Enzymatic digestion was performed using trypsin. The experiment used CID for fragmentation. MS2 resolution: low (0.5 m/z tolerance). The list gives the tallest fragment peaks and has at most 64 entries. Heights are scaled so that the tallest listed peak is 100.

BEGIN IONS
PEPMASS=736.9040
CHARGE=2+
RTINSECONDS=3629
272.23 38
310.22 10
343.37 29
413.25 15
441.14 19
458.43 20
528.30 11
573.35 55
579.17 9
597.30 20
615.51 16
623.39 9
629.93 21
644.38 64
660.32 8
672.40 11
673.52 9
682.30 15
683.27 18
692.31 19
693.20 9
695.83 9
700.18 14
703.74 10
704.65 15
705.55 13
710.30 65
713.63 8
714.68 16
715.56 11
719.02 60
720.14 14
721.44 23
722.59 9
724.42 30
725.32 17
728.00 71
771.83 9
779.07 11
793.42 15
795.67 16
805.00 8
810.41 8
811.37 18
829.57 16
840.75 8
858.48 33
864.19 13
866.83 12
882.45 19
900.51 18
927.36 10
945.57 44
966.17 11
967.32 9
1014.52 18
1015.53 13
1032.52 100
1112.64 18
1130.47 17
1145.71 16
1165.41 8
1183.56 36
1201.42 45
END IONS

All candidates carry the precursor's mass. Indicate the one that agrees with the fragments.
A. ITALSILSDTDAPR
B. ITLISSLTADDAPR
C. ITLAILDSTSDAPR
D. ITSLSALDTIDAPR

Best fit: B

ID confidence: firm
Assigned peaks: 272.23 = y2, 310.22 = b3-18, 343.37 = y3, 413.25 = a4, 441.14 = b4 or y4-17, 458.43 = y4, 528.30 = b5, 573.35 = y5, 597.30 = b6-18, 615.51 = b6, 629.93 = y12^2, 644.38 = y6, 728.00 = precursor-18^2, 829.57 = b8, 858.48 = y8, 900.51 = b9, 945.57 = y9, 1014.52 = y10-18, 1032.52 = y10, 1112.64 = b11-18, 1130.47 = b11, 1145.71 = y11